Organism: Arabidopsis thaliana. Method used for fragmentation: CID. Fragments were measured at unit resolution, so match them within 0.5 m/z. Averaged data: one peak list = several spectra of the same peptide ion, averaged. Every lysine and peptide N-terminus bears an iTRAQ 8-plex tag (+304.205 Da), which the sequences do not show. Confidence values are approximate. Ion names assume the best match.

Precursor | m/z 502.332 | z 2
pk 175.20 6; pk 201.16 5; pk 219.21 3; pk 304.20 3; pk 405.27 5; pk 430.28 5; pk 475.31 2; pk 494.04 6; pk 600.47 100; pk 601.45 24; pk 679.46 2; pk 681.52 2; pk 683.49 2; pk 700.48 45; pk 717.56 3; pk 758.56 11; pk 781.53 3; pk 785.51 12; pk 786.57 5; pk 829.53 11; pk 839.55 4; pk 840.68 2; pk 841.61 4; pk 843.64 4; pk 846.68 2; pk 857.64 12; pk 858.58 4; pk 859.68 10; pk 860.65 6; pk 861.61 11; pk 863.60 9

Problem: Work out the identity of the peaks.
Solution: 175.20 is y1 | 430.28 is y4 | 600.47 is y6 | 601.45 is y6 isotope | 758.56 is b5 | 829.53 is b6

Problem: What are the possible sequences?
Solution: VGLIAAR
Probability correct: 90%

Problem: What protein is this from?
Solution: Large ribosomal subunit protein uL2z (RPL8A, P46286), residues 235 to 241; the same sequence is also encoded elsewhere (other genes: 1).